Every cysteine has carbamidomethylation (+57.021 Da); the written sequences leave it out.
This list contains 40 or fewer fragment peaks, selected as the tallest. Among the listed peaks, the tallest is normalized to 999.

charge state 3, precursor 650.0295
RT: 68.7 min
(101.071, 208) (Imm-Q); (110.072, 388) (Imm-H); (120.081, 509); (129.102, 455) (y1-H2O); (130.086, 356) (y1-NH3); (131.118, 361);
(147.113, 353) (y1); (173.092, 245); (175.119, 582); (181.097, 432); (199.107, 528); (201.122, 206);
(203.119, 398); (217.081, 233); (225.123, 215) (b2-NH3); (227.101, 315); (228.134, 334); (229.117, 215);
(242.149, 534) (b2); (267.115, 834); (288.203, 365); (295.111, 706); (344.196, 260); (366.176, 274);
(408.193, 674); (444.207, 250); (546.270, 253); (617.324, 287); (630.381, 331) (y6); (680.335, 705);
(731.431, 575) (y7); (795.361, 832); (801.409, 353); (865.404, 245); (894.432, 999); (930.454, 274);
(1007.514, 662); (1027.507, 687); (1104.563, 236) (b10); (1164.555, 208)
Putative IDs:
1. LQVEHPVTEAITGVDLVK | highly likely
Modified residues: none
Elemental formula: C87H146N22O28
Protein match: Biotin carboxylase C-terminal domain-containing protein (PTTT1_LOCUS35139, A0A8J9SAT3)
Residues: 294-311

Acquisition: The sample derives from Phaeodactylum tricornutum. Conditions of this sample: strain: Pt1 CCMP2561; material: cells; time: 7 days. The proteins underwent trypsin digestion. Acquisition details: instrument Q Exactive HF, fragmentation HCD.